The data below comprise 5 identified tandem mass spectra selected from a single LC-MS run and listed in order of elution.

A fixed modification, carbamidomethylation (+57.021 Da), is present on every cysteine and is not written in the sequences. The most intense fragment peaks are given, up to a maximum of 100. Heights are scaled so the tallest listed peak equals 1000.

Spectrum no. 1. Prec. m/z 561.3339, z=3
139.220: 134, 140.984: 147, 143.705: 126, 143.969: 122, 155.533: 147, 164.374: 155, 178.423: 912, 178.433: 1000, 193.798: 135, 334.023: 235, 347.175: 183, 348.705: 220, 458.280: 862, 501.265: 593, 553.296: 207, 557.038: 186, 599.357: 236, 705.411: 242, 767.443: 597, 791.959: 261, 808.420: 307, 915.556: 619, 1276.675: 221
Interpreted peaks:
705.411	y6
915.556	y8
458.280	y8(2+)
791.959	y15(2+)
599.357	b6
348.705	b7(2+)
767.443	b8
Likeliest peptide: VSNKGLPAPIEKTISK (90%)
Monoisotopic mass: 1680.9774 Da; Bond coverage: 5 of 15; Taxon: Homo sapiens; Precursor neutral mass: 1680.980 Da

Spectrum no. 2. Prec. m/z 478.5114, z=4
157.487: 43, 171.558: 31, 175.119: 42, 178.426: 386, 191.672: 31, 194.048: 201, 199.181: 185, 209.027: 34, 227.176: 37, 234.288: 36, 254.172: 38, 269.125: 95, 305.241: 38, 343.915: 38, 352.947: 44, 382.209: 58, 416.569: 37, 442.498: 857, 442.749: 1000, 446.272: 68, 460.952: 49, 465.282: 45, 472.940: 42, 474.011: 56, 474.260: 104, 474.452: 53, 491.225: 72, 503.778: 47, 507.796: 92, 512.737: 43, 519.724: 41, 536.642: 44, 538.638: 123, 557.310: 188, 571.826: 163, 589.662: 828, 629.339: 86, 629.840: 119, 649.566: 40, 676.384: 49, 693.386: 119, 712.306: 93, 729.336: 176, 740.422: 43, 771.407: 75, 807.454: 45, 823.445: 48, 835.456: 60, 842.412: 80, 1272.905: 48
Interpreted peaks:
175.119	y1
446.272	y4
507.796	y9(2+)
571.826	y10(2+)
629.339	y11(2+)
693.386	y12(2+)
835.456	y15(2+)
557.310	y15(3+)
589.662	y16(3+)
442.498	y16(4+)
474.011	precursor-H2O(4+)
269.125	PGN internal
382.209	PGNI internal
442.749	y16(4+) M+1
474.260	precursor-H2O(4+) M+1
629.840	y11(2+) M+1
Likeliest peptide: GSPGNIKDQPRPAFSAIR (90%)
Monoisotopic mass: 1910.0122 Da; Bond coverage: 8 of 17; Taxon: Homo sapiens; Precursor neutral mass: 1910.016 Da

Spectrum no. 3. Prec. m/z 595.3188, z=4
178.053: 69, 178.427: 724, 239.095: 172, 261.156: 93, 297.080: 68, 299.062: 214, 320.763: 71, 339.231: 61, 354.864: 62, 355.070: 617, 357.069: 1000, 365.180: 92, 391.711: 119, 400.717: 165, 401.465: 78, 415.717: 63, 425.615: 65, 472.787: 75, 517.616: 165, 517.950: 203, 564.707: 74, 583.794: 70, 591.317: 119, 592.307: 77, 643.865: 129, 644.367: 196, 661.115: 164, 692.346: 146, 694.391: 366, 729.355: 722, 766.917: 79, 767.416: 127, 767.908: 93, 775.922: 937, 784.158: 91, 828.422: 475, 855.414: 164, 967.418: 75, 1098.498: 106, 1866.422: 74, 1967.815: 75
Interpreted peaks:
261.156	y2
472.787	y7(2+)
643.865	y10(2+)
694.391	y11(2+)
775.922	y12(2+)
517.616	y12(3+)
729.355	b7
365.180	b7(2+)
828.422	b8
766.917	y12-H2O(2+)
517.950	y12(3+) M+1
644.367	y10(2+) M+1
767.416	y12-H2O(2+) M+1
Likeliest peptide: LRTEGDGVYTLNDKKQWINK (90%)
Monoisotopic mass: 2377.2390 Da; Bond coverage: 6 of 19; Precursor neutral mass: 2377.246 Da

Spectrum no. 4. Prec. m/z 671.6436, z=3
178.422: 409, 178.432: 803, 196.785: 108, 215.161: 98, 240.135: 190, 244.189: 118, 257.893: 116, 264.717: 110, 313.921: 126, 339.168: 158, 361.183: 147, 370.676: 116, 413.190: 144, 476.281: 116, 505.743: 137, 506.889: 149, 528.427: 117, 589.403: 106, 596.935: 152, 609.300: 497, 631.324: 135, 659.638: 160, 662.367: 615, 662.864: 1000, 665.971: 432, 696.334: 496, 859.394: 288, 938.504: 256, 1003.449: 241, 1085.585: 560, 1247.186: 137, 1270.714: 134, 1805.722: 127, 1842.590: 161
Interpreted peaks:
361.183	y3
609.300	y5
696.334	y6
859.394	y7
1003.449	y9
596.935	y15(3+)
339.168	b3
505.743	b8(2+)
665.971	precursor-NH3(3+)
Likeliest peptide: [Gln->pyro-Glu]-QLNYKHQDGSYSTFGER (90%)
Monoisotopic mass: 2011.9024 Da; Bond coverage: 7 of 16; Taxon: Homo sapiens; Precursor neutral mass: 2011.909 Da

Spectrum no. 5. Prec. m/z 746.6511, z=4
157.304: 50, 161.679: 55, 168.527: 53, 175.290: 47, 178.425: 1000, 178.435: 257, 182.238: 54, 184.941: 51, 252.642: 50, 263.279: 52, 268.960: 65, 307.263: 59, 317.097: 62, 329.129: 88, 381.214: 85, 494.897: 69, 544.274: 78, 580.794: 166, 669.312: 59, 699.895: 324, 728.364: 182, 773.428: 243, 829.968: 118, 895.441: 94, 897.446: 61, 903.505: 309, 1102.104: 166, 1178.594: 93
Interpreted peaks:
699.895	y12(2+)
773.428	y13(2+)
829.968	y14(2+)
903.505	y15(2+)
1102.104	y20(2+)
329.129	b3
895.441	b9
1178.594	b12
Likeliest peptide: CPAPELLGGPSVFLFPPKPKDTLM[Oxidation]ISR (90%)
Monoisotopic mass: 2982.5711 Da; Bond coverage: 7 of 26; Precursor neutral mass: 2982.575 Da

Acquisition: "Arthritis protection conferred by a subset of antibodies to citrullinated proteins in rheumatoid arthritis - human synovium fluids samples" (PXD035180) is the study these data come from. The biological material was derived from Homo sapiens. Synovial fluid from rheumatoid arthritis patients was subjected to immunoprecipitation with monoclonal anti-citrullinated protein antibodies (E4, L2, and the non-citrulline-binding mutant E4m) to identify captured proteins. Sample conditions: material: synovial fluid, immunoprecipitated; clinical group: rheumatoid arthritis. The digestion used trypsin. Fragment spectra were generated by HCD and measured on Orbitrap Fusion Lumos.